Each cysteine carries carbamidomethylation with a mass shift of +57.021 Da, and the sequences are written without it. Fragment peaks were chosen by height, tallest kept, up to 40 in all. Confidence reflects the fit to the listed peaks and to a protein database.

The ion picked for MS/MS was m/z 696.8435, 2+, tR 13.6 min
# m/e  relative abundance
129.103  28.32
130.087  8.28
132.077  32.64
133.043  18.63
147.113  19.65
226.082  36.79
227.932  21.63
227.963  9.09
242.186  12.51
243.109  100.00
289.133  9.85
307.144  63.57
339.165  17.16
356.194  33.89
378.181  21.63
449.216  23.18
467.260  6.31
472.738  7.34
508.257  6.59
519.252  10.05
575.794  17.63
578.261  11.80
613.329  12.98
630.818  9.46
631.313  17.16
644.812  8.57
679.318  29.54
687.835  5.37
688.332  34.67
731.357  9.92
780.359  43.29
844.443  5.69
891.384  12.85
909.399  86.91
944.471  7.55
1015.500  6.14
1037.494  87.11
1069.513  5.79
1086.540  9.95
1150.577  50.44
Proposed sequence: NQLKETTEAACK [99%]
Molecular formula: C56H97N17O22S
Theoretical neutral mass: 1391.6715 Da
Precursor error: +0.7 ppm
Intensity explained: 88%
Bonds covered: 9 of 11
Source protein: Glutathione S-transferase kappa (Gstk1, A0AAX6RII6)
Protein's organism: Heterocephalus glaber
Precursor neutral mass: 1391.672 Da
Order not fixed by the main ion series: N1-Q2
Ions assigned: {"129.103": "y1-H2O", "130.087": "y1-NH3", "133.043": "immonium C(cam)", "147.113": "y1", "226.082": "b2-NH3", "242.186": "LK internal", "243.109": "b2", "289.133": "y2-H2O", "307.144": "y2", "339.165": "b3-NH3", "356.194": "b3", "378.181": "y3", "449.216": "y4", "467.260": "b4-NH3", "472.738": "b8++", "508.257": "b9++", "519.252": "y9++", "575.794": "y10++", "578.261": "y5", "613.329": "b5", "630.818": "y11-H2O++", "631.313": "y11-NH3++", "687.835": "prec-H2O++", "688.332": "prec-NH3++", "780.359": "y7", "891.384": "y8-H2O", "909.399": "y8", "944.471": "b8", "1015.500": "b9", "1037.494": "y9", "1069.513": "b10-NH3", "1086.540": "b10", "1150.577": "y10"}

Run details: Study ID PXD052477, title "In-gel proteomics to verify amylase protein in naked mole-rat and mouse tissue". The study covers Mus musculus and Heterocephalus glaber. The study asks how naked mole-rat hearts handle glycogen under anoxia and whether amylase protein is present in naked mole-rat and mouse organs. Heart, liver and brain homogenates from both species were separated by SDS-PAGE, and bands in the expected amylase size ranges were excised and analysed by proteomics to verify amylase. Recorded for this sample: extract: in-gel tryptic digest. Digestion: trypsin. Run on Orbitrap Exploris 480, fragmented with HCD.